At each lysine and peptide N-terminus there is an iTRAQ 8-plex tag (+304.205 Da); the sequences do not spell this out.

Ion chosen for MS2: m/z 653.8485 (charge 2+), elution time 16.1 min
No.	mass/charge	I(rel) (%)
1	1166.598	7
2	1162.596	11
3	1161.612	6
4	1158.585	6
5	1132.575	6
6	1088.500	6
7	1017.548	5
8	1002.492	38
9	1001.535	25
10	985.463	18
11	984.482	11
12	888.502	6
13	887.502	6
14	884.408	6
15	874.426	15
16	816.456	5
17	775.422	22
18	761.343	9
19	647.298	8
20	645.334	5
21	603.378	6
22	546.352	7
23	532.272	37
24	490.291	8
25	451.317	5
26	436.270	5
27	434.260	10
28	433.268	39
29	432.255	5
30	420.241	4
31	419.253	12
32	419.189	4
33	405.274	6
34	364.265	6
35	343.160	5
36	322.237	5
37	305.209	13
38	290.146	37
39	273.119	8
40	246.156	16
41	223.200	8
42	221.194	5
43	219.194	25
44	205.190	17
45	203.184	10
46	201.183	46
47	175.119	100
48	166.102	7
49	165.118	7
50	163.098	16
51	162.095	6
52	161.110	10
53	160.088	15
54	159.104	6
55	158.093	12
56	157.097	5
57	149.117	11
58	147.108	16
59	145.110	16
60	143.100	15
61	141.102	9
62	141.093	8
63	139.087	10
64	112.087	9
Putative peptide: QLNDIEDR, probability 0.99
PTMs: only the fixed ones; Molecular formula: C47[13C]7H91N16[15N]O20; Share of listed intensity explained: 41%; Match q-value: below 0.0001; Protein: Neurofilament medium chain a (A0A3Q1HS12); Location: 337-344; Organism: Acanthochromis polyacanthus; Measured neutral mass: 1305.682 Da
Marked peaks: 112.087 = R-NH3 immonium, 158.093 = y1-NH3, 175.119 = y1, 273.119 = y2-NH3, 290.146 = y2, 305.209 = intact tag, 343.160 = int LND, 405.274 = a1, 419.189 = y3, 433.268 = b1, 532.272 = y4, 546.352 = b2, 645.334 = parent-NH3++, 647.298 = y5, 761.343 = y6, 775.422 = b4, 874.426 = y7, 888.502 = b5, 1017.548 = b6, 1132.575 = b7

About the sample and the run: In terms of species, the sample is from Acanthochromis polyacanthus. Sample conditions: material: whole brain; time: juvenile, 5 weeks old; extract: protein, tryptic peptides, SCX fractionated; mixed channels: control and elevated CO2 (short-term, long-term, inter-generational) for sensitive and tolerant parental phenotypes. The peptides come from proteins digested with trypsin. Spectra from Q Exactive HF.